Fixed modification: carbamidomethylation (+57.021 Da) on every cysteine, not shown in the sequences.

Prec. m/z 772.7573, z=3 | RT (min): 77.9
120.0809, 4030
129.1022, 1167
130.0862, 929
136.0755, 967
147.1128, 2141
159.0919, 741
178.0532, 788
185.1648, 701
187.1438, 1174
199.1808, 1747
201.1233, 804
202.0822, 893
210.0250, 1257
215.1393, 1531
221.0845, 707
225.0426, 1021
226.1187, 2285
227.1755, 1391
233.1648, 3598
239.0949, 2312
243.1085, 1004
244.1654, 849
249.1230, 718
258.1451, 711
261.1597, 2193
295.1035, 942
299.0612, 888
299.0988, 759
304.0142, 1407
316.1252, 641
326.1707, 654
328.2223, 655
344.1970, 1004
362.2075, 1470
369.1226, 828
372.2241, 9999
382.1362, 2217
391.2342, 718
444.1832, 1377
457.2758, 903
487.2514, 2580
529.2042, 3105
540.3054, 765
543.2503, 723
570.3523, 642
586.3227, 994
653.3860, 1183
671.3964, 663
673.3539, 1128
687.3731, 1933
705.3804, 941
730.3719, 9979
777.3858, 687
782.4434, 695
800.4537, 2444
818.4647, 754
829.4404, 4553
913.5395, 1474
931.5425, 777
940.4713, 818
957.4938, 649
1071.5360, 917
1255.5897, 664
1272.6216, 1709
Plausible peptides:
1. IFTLETILISNNQVGSVDPQK [99%]
PTMs: none | Calculated monoisotopic mass: 2315.2373 Da | Explained intensity: 74% | Bond coverage: 15 of 20 | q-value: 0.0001 | Protein match: Leucine-rich repeat-containing protein 40 (LRRC40, Q9H9A6) | Taxon: Homo sapiens | Measured neutral mass: 2315.250 Da
Interpreted peaks: 120.0809 = F immonium, 129.1022 = y(1)-H2O, 130.0862 = y(1)-NH3, 147.1128 = y(1), 187.1438 = internal-TL-CO, 199.1808 = internal-IL-CO, 201.1233 = internal-IS, 202.0822 = internal-SN, 215.1393 = internal-TL, 226.1187 = internal-PQ, 227.1755 = internal-IL, 233.1648 = a(2), 243.1085 = internal-NQ, 249.1230 = internal-FT, 258.1451 = y(2)-NH3, 261.1597 = b(2), 316.1252 = internal-SNN, 328.2223 = internal-TIL, 344.1970 = b(3)-H2O, 362.2075 = b(3), 372.2241 = y(3), 444.1832 = internal-SNNQ, 457.2758 = b(4)-H2O, 487.2514 = y(4), 586.3227 = y(5), 673.3539 = y(6), 687.3731 = b(6)-H2O, 705.3804 = b(6), 730.3719 = y(7), 800.4537 = b(7)-H2O, 818.4647 = b(7), 829.4404 = y(8), 913.5395 = b(8)-H2O, 931.5425 = b(8), 940.4713 = y(9)-NH3, 957.4938 = y(9), 1071.5360 = y(10), 1255.5897 = y(12)-NH3, 1272.6216 = y(12)

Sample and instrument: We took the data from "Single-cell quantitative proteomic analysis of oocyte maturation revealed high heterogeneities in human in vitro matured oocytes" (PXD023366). Source organism: Homo sapiens. The sample: material: oocyte (single cell); time: germinal vesicle stage; treatment: none (immature). Enzymatic digestion was performed using trypsin. Acquisition details: instrument Q Exactive HF, fragmentation HCD.